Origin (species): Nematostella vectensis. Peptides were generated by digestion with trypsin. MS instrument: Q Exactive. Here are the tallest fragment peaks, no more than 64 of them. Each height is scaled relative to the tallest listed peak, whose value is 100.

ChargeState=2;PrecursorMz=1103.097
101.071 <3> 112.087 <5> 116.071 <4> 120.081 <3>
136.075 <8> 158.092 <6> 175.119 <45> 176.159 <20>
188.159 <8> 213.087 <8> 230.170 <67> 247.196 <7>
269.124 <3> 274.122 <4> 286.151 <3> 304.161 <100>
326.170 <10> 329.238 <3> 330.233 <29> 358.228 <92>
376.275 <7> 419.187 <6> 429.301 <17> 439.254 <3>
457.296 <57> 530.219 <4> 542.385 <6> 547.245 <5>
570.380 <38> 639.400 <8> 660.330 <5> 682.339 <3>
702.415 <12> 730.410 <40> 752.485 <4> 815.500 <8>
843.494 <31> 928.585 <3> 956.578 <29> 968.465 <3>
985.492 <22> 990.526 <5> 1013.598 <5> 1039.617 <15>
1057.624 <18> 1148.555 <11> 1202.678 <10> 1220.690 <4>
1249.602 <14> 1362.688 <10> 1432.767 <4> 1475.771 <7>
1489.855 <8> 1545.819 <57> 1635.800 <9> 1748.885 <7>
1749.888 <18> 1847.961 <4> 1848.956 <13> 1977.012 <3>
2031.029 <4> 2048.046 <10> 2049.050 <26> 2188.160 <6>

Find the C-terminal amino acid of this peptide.
It is arginine (R).

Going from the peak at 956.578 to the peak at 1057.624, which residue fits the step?
The spacing of 101.046 matches threonine (T), whose residue mass is 101.048.

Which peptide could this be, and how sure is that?
(tmt)-QVLC(cam)LLTYPDLLQDER, 99%

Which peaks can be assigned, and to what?
101.071 imm. Q, 112.087 imm. R-NH3, 136.075 imm. Y, 158.092 y(1)-NH3, 175.119 y(1), 213.087 int PD, 230.170 whole tag, 274.122 int LC(cam), 286.151 y(2)-H2O, 304.161 y(2), 326.170 int PDL, 330.233 a(1), 358.228 b(1), 419.187 y(3), 429.301 a(2), 439.254 int PDLL, 457.296 b(2), 530.219 y(4)-NH3, 542.385 a(3), 547.245 y(4), 570.380 b(3), 660.330 y(5), 682.339 int PDLLQD, 702.415 a(4), 730.410 b(4), 815.500 a(5), 843.494 b(5), 928.585 a(6), 956.578 b(6), 968.465 y(8)-NH3, 985.492 y(8), 1039.617 b(7)-H2O, 1057.624 b(7), 1148.555 y(9), 1202.678 b(8)-H2O, 1220.690 b(8), 1249.602 y(10), 1362.688 y(11), 1432.767 b(10), 1475.771 y(12), 1635.800 y(13), 1748.885 y(14), 1847.961 y(15)

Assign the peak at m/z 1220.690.
m/z 1220.690 is b(8): the first 8 residues (QVLCLLTY), charge 1+.

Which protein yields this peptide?
alanine transaminase (NEMVEDRAFT_v1g235651, A7SLG7), residues 78 to 93.

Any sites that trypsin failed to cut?
Missed cleavages: none.

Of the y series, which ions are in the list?
y1, y2, y3, y4, y5, y8, y9, y10, y11, y12, y13, y14 and y15.